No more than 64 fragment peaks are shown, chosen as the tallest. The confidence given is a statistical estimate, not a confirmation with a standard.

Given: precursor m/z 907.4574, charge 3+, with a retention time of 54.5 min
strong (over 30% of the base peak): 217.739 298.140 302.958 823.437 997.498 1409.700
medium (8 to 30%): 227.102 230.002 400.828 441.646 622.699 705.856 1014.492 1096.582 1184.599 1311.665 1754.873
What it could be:
* AIDGGKNTSGLPAEPESVSSPPTLHMK, 60%
Neutral mass: 2719.350 Da
Annotation:
internal-PAE	298.140
y7	823.437
y9	997.498
y10	1096.582
b14	1311.665
y13	1409.700

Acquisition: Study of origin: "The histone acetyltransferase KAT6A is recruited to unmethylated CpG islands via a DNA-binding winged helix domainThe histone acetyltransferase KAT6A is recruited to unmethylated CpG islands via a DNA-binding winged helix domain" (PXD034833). Species of origin: Homo sapiens. Conditions of this sample: strain: HEK293; material: cells; extract: FLAG immunoprecipitation. Digested with trypsin. Instrument and fragmentation method: Q Exactive HF, HCD.